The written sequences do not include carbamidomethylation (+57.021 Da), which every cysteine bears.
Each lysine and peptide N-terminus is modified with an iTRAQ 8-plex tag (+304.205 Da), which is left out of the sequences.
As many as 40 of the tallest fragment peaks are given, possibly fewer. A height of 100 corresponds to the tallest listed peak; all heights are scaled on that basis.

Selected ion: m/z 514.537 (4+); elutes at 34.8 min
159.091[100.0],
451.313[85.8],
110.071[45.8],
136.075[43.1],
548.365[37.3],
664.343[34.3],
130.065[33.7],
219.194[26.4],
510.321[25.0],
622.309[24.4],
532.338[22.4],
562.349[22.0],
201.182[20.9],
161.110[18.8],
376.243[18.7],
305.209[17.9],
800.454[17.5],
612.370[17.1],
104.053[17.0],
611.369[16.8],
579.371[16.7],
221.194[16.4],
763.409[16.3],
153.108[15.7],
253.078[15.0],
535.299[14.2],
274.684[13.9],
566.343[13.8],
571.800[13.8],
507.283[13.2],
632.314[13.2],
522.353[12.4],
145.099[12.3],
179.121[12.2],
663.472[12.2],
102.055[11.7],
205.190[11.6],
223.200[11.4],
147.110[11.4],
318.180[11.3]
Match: TEEVLHELPHDK
Reliability: 0.99
Formula: C77[13C]14H147N23[15N]2O28; Explained intensity: 31%; Backbone bonds with an ion: 8 of 11; Organism: Penaeus vannamei; Observed mass: 2054.119 Da; Cleavage: one end was not made by the enzyme; Order not shown by the fragments: T1-E2, L5-H6, P9-H10
Fragment annotation:
159.091[100.0] (n/a),
451.313[85.8] (y_1),
110.071[45.8] (imm(H)),
136.075[43.1] (n/a),
548.365[37.3] (n/a),
664.343[34.3] (b_3),
130.065[33.7] (n/a),
219.194[26.4] (n/a),
510.321[25.0] (n/a),
622.309[24.4] (n/a),
532.338[22.4] (n/a),
562.349[22.0] (n/a),
201.182[20.9] (n/a),
161.110[18.8] (n/a),
376.243[18.7] (n/a),
305.209[17.9] (intact tag),
800.454[17.5] (y_4),
612.370[17.1] (n/a),
104.053[17.0] (n/a),
611.369[16.8] (n/a),
579.371[16.7] (n/a),
221.194[16.4] (n/a),
763.409[16.3] (b_4),
153.108[15.7] (n/a),
253.078[15.0] (n/a),
535.299[14.2] (b_2),
274.684[13.9] (n/a),
566.343[13.8] (y_2),
571.800[13.8] (b_7++),
507.283[13.2] (b_6++),
632.314[13.2] (n/a),
522.353[12.4] (n/a),
145.099[12.3] (n/a),
179.121[12.2] (n/a),
663.472[12.2] (n/a),
102.055[11.7] (imm(E)),
205.190[11.6] (n/a),
223.200[11.4] (n/a),
147.110[11.4] (n/a),
318.180[11.3] (n/a)

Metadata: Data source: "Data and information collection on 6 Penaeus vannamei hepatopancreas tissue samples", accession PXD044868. Source organism: Penaeus vannamei. Sample conditions: material: hepatopancreas; treatment: white spot syndrome virus infection; time: 12 h post infection. Cleaved with trypsin. Instrument for these spectra: Q Exactive HF.